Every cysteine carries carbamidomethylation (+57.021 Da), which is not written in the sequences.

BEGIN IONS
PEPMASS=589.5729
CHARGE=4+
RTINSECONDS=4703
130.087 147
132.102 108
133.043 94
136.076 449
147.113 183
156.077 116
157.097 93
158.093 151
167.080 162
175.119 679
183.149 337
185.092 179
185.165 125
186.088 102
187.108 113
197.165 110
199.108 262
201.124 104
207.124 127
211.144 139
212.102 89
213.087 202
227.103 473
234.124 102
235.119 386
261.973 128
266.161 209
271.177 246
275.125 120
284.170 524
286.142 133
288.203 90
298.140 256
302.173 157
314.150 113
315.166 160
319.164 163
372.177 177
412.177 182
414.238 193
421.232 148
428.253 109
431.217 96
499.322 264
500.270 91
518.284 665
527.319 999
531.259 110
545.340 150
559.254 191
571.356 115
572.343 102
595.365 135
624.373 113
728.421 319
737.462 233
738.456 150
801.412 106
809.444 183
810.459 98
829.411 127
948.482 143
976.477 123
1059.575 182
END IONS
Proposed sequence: KGEVLPLPEANFPSFPLPHHK at M+1 [probable]
PTMs: none
Molecular formula: C112H168N28O28
Monoisotopic mass: 2353.2583 Da
Matched intensity: 42%
Bonds covered: 11 of 20
Species: Homo sapiens
Neutral mass: 2354.262 Da (M+1 peak)
Matched peaks: {"y1-NH3": 130.09, "y1": 147.11, "b4-NH3++": 199.11, "y2-H2O": 266.16, "y2": 284.17, "internal-GEV": 286.14, "b3-NH3": 298.14, "b3": 315.17, "internal-PHH": 372.18, "b4": 414.24, "y3": 421.23, "a5": 499.32, "y4-H2O": 500.27, "y4": 518.28, "b5": 527.32, "internal-PEANF": 559.25, "b6": 624.37, "y6": 728.42, "b7": 737.46, "y9": 1059.58}

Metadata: organism=Homo sapiens. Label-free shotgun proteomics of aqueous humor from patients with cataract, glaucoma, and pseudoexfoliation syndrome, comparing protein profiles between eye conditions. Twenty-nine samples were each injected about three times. Digested with trypsin. Fragmentation mode: HCD.